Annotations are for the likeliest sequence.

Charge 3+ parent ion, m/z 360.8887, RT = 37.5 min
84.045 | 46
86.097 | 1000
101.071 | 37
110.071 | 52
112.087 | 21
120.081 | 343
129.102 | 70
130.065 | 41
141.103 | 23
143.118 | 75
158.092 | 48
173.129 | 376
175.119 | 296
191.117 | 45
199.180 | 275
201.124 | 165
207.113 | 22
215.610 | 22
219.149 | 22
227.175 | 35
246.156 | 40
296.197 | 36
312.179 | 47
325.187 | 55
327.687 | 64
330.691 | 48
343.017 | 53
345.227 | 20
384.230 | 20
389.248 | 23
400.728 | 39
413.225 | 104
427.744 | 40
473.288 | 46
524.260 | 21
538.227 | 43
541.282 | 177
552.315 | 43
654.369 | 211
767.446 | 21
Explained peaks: 175.119 = y1 +R | 312.179 = y2 +H | 413.225 = y3 +T | 207.113 = y3^2 | 541.282 = y4 +Q | 654.369 = y5 +L | 327.687 = y5^2 | 767.446 = y6 +L | 384.230 = y6^2 | 427.744 = y7^2 +S | 227.175 = b2 +LL | 158.092 = y1-NH3 | 524.260 = y4-NH3 | 296.197 = b3-H2O | 199.180 = a2 | 173.129 = internal LS-CO | 201.124 = internal LS | 84.045 = immonium Q-NH3 | 86.097 = immonium L/I | 101.071 = immonium Q | 110.071 = immonium H | 112.087 = immonium R-NH3
Candidate: LLSLLQTHR
Conf.: 99%
Modifications: none | Elemental formula: C48H85N15O13 | Cleavages seen: 7 of 8 | Organism: Frankia alni | Neutral mass: 1079.644 Da | Residues whose order the peaks leave open: none

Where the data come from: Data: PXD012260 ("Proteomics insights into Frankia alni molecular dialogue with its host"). The material is from Frankia alni ACN14a. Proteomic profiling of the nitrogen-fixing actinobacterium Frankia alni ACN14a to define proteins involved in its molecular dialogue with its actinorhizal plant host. Sample conditions: strain: ACN14a. Proteins were proteolysed with trypsin. Measurements were performed with Q Exactive as the instrument.